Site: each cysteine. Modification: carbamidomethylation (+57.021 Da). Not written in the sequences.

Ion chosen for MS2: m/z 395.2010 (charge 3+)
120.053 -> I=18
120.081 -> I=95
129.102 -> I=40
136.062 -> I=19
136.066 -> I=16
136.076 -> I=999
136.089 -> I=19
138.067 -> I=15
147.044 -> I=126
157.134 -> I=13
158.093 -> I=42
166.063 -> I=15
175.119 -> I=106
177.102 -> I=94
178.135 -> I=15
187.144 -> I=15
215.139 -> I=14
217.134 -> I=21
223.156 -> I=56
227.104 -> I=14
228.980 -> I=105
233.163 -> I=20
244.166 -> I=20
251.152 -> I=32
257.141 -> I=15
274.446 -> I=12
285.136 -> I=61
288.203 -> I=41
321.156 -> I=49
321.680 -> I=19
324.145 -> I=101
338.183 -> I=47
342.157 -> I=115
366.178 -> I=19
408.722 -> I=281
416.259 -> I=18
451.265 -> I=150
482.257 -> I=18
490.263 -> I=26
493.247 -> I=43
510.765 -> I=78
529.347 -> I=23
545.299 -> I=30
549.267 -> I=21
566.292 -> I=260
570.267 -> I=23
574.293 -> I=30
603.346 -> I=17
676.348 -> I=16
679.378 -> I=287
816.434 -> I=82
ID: YGFHIDLYR
Match confidence: firm
Mods: none
Calculated mass: 1182.5822 Da
Bonds covered: 8 of 8
Order not shown by the fragments: none
Peak annotations:
120.053 -> I=18 "unassigned"
120.081 -> I=95 "immonium F"
129.102 -> I=40 "unassigned"
136.062 -> I=19 "unassigned"
136.066 -> I=16 "unassigned"
136.076 -> I=999 "immonium Y"
136.089 -> I=19 "unassigned"
138.067 -> I=15 "unassigned"
147.044 -> I=126 "unassigned"
157.134 -> I=13 "unassigned"
158.093 -> I=42 "y1-NH3"
166.063 -> I=15 "unassigned"
175.119 -> I=106 "y1"
177.102 -> I=94 "unassigned"
178.135 -> I=15 "unassigned"
187.144 -> I=15 "unassigned"
215.139 -> I=14 "unassigned"
217.134 -> I=21 "unassigned"
223.156 -> I=56 "int(HI-CO)"
227.104 -> I=14 "unassigned"
228.980 -> I=105 "unassigned"
233.163 -> I=20 "unassigned"
244.166 -> I=20 "unassigned"
251.152 -> I=32 "int(HI)"
257.141 -> I=15 "int(FH-CO)"
274.446 -> I=12 "unassigned"
285.136 -> I=61 "int(FH)"
288.203 -> I=41 "unassigned"
321.156 -> I=49 "y2-NH3"
321.680 -> I=19 "unassigned"
324.145 -> I=101 "unassigned"
338.183 -> I=47 "y2"
342.157 -> I=115 "int(GFH)"
366.178 -> I=19 "int(HID)"
408.722 -> I=281 "y6++"
416.259 -> I=18 "unassigned"
451.265 -> I=150 "y3"
482.257 -> I=18 "y7++"
490.263 -> I=26 "unassigned"
493.247 -> I=43 "unassigned"
510.765 -> I=78 "y8++"
529.347 -> I=23 "unassigned"
545.299 -> I=30 "unassigned"
549.267 -> I=21 "y4-NH3"
566.292 -> I=260 "y4"
570.267 -> I=23 "unassigned"
574.293 -> I=30 "unassigned"
603.346 -> I=17 "unassigned"
676.348 -> I=16 "unassigned"
679.378 -> I=287 "y5"
816.434 -> I=82 "y6"

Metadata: The peptides result from digestion with trypsin. Mass spectrometer: Orbitrap Exploris 480. Fragmentation method: HCD.